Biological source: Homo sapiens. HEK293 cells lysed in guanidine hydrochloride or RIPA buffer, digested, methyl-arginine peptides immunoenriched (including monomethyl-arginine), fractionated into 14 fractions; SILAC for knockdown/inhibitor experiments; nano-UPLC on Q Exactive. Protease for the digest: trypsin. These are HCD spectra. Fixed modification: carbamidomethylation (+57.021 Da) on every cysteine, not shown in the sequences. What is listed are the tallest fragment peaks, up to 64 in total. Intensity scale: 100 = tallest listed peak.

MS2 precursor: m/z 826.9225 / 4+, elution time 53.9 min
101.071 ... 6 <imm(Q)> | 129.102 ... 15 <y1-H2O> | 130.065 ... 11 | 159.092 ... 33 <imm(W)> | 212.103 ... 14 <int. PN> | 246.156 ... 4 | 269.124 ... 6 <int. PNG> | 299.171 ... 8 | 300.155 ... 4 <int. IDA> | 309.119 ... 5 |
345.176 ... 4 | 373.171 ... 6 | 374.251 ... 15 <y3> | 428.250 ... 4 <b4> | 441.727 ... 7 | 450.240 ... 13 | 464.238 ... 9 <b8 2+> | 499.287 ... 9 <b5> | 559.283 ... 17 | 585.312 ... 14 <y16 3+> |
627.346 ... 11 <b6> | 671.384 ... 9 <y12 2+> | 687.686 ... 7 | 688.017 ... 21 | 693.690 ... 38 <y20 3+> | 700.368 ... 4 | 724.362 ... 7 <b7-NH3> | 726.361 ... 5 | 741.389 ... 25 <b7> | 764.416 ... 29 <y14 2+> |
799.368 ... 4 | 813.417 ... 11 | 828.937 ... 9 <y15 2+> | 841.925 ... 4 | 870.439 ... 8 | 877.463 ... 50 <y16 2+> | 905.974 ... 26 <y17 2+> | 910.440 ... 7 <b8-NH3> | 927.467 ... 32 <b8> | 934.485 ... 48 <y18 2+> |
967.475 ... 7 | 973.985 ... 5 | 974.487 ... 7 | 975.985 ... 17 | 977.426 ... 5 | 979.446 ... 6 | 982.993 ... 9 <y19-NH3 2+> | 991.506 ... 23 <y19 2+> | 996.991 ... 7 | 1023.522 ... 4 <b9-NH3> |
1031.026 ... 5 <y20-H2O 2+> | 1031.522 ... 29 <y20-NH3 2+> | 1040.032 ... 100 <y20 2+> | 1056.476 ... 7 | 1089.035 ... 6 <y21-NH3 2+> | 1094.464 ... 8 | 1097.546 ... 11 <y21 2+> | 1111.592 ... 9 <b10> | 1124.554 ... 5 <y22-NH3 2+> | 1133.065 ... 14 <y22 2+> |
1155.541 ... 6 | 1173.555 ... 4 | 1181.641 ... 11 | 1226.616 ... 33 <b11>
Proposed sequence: KIDAAQNWLADPNGGPEGEEQIRGALAEARK
Probability correct: 0.99
Modifications: none; Molecular formula: C141H226N44O48; Cleavages seen: 16 of 30; Protein match: Vinculin (VCL, P18206); Taxon: Homo sapiens; Residues the ladder does not order: K1-A4, G18-E19, E20-E28, A29-K31